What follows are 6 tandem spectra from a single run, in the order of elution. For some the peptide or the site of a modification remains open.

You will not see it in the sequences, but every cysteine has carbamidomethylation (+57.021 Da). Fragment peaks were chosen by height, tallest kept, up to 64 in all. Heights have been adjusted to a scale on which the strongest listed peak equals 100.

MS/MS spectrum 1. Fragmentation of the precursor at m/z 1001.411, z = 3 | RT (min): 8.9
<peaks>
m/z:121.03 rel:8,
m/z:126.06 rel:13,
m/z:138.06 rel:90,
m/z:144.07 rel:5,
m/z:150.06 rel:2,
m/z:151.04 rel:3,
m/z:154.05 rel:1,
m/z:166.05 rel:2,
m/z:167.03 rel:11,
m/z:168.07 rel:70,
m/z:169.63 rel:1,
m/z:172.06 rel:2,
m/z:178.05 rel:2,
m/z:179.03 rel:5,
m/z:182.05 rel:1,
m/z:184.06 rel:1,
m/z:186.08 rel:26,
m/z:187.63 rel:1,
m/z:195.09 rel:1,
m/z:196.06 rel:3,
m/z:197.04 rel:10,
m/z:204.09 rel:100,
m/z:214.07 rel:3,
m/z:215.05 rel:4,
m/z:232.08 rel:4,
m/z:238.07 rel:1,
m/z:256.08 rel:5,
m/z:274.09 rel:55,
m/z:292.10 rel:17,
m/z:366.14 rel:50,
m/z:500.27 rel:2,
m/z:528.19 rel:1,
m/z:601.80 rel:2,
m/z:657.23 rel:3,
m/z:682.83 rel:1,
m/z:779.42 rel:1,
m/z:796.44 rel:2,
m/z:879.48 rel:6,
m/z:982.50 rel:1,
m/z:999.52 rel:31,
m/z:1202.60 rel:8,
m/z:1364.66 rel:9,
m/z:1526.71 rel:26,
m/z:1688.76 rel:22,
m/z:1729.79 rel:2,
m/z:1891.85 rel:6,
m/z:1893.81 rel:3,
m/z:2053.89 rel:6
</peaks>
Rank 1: no confident match

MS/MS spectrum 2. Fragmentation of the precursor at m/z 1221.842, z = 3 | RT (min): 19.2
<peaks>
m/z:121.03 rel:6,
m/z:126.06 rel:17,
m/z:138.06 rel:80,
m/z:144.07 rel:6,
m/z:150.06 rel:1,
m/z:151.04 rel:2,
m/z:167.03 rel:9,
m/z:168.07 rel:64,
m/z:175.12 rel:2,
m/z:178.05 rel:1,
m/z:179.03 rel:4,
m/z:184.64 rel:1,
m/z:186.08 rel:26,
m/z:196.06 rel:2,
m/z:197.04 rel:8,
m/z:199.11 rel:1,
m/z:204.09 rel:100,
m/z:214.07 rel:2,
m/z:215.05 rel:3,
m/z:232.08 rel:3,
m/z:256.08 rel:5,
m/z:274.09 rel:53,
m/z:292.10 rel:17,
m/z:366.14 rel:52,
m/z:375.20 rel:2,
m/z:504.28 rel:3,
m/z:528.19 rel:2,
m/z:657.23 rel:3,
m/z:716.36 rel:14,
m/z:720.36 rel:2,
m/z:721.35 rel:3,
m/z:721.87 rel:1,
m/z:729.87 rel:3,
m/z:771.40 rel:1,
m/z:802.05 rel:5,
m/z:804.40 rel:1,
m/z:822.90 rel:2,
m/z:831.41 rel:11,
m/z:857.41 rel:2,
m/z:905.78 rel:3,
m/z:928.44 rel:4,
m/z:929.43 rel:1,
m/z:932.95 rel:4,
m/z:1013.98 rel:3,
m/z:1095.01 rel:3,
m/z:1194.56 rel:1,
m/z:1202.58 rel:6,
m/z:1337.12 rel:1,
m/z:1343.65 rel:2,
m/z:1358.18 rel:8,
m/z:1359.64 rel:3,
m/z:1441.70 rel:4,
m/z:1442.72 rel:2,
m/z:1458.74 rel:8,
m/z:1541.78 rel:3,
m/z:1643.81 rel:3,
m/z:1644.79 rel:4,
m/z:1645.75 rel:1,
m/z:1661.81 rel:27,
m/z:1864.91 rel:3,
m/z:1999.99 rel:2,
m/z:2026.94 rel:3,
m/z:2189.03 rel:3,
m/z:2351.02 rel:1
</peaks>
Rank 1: NLFLNHSENATAK + an N-glycan of composition HexNAc4Hex5NeuAc2 (+2204.772 Da) (site open)
Confidence in the match: probable, 90%
Assigned peaks: oxonium HexNAc fragment 138.06, oxonium HexNAc fragment 144.07, oxonium HexNAc-2H2O 168.07, oxonium HexNAc-H2O 186.08, oxonium HexNAc 204.09, oxonium NeuAc-H2O 274.09, oxonium NeuAc 292.10, oxonium HexHexNAc 366.14, b3 375.20, y5 504.28, oxonium Hex2HexNAc 528.19, oxonium HexHexNAcNeuAc 657.23, y7 720.36, Y0²⁺ 729.87, Y1²⁺ 831.41, y8 857.41, Y2²⁺ 932.95, Y3²⁺ 1013.98, Y4²⁺ 1095.01, Y0 1458.74, Y1 1661.81, Y2 1864.91, Y3 2026.94, Y4 2189.03, Y5 2351.02

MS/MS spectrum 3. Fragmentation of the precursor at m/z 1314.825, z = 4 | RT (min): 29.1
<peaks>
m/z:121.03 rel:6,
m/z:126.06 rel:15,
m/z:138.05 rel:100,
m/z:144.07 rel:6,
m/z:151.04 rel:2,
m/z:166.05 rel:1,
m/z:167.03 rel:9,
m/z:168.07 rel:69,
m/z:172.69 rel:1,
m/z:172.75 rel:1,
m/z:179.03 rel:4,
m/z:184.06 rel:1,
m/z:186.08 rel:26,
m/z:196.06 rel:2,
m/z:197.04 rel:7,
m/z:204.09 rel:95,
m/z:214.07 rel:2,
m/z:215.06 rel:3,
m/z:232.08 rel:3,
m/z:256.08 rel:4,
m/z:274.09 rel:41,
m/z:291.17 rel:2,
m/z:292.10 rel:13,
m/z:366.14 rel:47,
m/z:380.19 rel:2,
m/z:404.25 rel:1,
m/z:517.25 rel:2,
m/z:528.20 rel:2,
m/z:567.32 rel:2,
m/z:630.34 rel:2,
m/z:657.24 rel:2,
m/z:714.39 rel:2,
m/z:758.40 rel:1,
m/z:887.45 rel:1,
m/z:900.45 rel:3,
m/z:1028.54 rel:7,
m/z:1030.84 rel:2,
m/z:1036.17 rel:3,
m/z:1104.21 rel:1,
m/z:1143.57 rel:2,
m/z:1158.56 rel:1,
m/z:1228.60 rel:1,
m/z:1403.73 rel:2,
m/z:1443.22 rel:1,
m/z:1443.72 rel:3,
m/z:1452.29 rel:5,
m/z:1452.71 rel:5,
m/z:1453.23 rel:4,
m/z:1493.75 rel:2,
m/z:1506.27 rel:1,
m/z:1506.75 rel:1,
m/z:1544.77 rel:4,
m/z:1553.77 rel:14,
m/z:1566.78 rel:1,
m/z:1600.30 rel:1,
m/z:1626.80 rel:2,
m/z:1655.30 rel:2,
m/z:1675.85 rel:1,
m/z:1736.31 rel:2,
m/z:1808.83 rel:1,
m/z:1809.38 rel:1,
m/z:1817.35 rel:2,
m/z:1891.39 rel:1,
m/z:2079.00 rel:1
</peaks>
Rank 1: ELHHLQEQN(+2350.83)VSNAFLDKGEFYIGSK as its M+2 isotope
Confidence in the match: probable, 90%
Assigned peaks: oxonium HexNAc fragment 138.05, oxonium HexNAc fragment 144.07, oxonium HexNAc-2H2O 168.07, oxonium HexNAc-H2O 186.08, oxonium HexNAc 204.09, oxonium NeuAc-H2O 274.09, y3 291.17, oxonium NeuAc 292.10, oxonium HexHexNAc 366.14, b3 380.19, y4 404.25, b4 517.25, oxonium Hex2HexNAc 528.20, y5 567.32, b5 630.34, oxonium HexHexNAcNeuAc 657.24, y6 714.39, b6 758.40, b7 887.45, y8 900.45, y9 1028.54, Y1³⁺ 1036.17, y10 1143.57, b10 1228.60, y12 1403.73, Y1²⁺ 1553.77, Y1+Fuc²⁺ 1626.80, Y2²⁺ 1655.30, y15 1675.85, Y3²⁺ 1736.31, Y4²⁺ 1817.35

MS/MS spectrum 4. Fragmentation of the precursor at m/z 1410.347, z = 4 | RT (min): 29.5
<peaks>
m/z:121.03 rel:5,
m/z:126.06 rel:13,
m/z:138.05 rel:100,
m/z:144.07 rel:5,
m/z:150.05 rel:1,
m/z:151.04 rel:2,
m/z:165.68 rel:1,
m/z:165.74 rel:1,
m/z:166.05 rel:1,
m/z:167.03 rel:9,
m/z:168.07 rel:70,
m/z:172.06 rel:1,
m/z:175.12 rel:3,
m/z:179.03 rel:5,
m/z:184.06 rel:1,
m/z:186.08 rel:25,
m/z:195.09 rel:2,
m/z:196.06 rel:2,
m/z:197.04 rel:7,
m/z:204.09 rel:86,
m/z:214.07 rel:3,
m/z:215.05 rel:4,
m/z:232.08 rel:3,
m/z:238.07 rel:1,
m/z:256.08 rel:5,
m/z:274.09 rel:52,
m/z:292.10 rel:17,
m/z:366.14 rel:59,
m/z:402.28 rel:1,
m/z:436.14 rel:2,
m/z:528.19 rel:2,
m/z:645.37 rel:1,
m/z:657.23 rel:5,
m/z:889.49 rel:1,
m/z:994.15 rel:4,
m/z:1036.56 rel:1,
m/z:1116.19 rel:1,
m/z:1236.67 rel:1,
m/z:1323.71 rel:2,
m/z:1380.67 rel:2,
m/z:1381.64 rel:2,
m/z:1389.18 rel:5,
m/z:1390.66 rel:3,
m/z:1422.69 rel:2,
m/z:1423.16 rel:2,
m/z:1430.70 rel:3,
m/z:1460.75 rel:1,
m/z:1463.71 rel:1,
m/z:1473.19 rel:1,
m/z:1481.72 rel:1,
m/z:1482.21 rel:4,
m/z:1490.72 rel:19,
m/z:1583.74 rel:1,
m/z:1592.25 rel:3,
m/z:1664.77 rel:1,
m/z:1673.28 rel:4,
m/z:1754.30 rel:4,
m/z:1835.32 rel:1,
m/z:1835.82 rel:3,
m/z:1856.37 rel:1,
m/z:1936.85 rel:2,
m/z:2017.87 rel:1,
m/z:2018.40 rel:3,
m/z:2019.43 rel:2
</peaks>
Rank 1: HGIQYFNN(+2861.00)NTQHSSLFMLNEVKR
Confidence in the match: probable, 90%
Assigned peaks: oxonium HexNAc fragment 138.05, oxonium HexNAc fragment 144.07, oxonium HexNAc-2H2O 168.07, y1 175.12, oxonium HexNAc-H2O 186.08, b2 195.09, oxonium HexNAc 204.09, oxonium NeuAc-H2O 274.09, oxonium NeuAc 292.10, oxonium HexHexNAc 366.14, y3 402.28, oxonium Hex2HexNAc 528.19, y5 645.37, oxonium HexHexNAcNeuAc 657.23, y7 889.49, Y1³⁺ 994.15, y8 1036.56, y10 1236.67, y11 1323.71, Y0²⁺ 1389.18, y12 1460.75, Y1²⁺ 1490.72, Y2²⁺ 1592.25, Y3²⁺ 1673.28, Y4²⁺ 1754.30

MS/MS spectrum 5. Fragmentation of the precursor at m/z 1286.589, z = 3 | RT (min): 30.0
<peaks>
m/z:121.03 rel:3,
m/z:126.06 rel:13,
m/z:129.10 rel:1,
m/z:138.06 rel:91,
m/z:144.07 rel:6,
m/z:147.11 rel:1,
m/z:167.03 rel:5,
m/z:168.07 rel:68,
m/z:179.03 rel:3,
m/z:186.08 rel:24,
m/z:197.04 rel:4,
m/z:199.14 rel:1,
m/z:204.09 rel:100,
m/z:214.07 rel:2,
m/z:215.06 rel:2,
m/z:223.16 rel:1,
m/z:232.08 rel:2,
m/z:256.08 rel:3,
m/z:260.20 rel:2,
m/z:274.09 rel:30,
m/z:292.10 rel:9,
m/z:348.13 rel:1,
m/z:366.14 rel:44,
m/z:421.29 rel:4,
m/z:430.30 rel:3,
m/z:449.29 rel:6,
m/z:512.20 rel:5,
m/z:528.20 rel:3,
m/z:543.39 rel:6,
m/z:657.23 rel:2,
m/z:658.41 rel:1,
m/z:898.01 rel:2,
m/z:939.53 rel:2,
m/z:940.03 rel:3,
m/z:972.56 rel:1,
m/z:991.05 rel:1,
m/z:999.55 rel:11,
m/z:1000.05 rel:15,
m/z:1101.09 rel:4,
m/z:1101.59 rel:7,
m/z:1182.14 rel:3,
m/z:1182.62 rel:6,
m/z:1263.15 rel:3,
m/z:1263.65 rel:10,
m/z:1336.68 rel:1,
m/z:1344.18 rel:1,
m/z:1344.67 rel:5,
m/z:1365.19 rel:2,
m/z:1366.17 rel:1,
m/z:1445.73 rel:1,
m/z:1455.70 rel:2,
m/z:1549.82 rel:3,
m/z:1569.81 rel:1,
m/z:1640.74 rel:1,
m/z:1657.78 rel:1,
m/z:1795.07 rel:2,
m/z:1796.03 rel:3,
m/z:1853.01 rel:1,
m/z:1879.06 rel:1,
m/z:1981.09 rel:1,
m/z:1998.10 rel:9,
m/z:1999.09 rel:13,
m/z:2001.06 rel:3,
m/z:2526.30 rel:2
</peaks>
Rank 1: VVLHPNYSQVDIGLIK with an N-glycan of about 2061 Da, composition not settled, taking the precursor as the M+2 isotope peak
Confidence in the match: probable, 90%
Assigned peaks: y1-H2O 129.10, oxonium HexNAc fragment 138.06, oxonium HexNAc fragment 144.07, y1 147.11, oxonium HexNAc-2H2O 168.07, oxonium HexNAc-H2O 186.08, b2 199.14, oxonium HexNAc 204.09, y2 260.20, oxonium HexHexNAc 366.14, a4 421.29, y4 430.30, b4 449.29, oxonium HexHexNAcFuc 512.20, oxonium Hex2HexNAc 528.20, y5 543.39, y6 658.41, Y0²⁺ 898.01, Y1²⁺ 999.55, Y1²⁺+i 1000.05, Y2²⁺ 1101.09, Y2²⁺+i 1101.59, Y4²⁺ 1263.15, Y4²⁺+i 1263.65, Y5²⁺ 1344.18, Y1 1998.10, Y1+i 1999.09

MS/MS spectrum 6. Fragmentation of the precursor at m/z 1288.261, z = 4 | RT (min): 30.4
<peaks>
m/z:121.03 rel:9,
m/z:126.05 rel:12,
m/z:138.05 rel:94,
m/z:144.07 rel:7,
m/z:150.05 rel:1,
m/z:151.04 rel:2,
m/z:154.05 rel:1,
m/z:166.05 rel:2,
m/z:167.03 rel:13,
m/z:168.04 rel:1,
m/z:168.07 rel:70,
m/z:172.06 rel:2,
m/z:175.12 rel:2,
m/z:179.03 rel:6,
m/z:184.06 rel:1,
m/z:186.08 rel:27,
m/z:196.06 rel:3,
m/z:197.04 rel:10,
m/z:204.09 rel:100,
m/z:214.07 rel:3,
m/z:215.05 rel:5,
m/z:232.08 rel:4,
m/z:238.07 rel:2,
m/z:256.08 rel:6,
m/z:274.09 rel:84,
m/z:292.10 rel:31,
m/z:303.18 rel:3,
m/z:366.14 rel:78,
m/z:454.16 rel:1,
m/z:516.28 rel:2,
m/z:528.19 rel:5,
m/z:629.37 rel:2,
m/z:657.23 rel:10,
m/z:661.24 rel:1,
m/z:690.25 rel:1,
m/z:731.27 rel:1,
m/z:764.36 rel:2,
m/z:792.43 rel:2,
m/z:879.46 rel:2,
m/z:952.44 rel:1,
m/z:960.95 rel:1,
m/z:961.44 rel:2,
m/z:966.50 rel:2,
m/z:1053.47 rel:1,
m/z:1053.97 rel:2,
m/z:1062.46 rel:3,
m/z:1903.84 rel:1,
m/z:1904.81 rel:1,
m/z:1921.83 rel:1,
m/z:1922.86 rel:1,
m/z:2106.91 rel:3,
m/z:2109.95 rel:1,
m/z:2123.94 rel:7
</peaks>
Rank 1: QNQCFYNSSYLNVQR carrying about 3227 Da of N-glycan of unsettled composition, taking the precursor as the M+2 isotope peak
Confidence in the match: probable, 90%
Assigned peaks: oxonium HexNAc fragment 138.05, oxonium HexNAc fragment 144.07, oxonium HexNAc-2H2O 168.07, y1 175.12, oxonium HexNAc-H2O 186.08, oxonium HexNAc 204.09, oxonium NeuAc-H2O 274.09, oxonium NeuAc 292.10, y2 303.18, oxonium HexHexNAc 366.14, y4 516.28, oxonium Hex2HexNAc 528.19, y5 629.37, oxonium HexHexNAcNeuAc 657.23, b5-NH3 661.24, y6 792.43, y7 879.46, Y0²⁺ 960.95, y8 966.50, Y1²⁺ 1062.46, Y1 2123.94

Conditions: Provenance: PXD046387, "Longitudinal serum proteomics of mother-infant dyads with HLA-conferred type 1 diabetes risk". Sample source (organism): Homo sapiens. Serum proteomes were profiled longitudinally in mother-infant dyads with HLA-conferred type 1 diabetes susceptibility, where infants were weaned to extensively hydrolyzed or regular infant formula. Maternal samples were taken in pregnancy, at delivery and postpartum, and infant samples from cord blood onward, to study feeding effects, dyad correlations and perinatal and age-related changes. Sample details: material: serum; clinical group: HLA-conferred type 1 diabetes risk; time: time of delivery. Protease used: trypsin. For these measurements the instrument was Q Exactive HF and fragmentation was done by HCD.